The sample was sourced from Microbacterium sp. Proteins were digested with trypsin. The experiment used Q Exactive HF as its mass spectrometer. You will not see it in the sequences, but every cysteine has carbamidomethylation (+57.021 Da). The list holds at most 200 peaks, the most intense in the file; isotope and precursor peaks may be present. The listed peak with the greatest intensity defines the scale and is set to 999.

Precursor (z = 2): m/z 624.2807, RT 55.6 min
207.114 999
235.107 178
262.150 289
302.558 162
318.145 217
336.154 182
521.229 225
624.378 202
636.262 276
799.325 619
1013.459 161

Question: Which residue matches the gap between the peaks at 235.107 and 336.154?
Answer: Gap: 101.047 | Match: threonine (T) | Residue mass: 101.048

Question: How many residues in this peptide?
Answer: A total of 11 residues.

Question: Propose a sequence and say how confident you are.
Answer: SFTIYDSGDSR (very strong, 99%)

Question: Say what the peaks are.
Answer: 207.114 = a2+, 799.325 = y7+, 262.150 = y2+, 636.262 = y6+, 521.229 = y5+, 318.145 = b3-H2O+, 336.154 = b3+, 235.107 = b2+, 1013.459 = y9+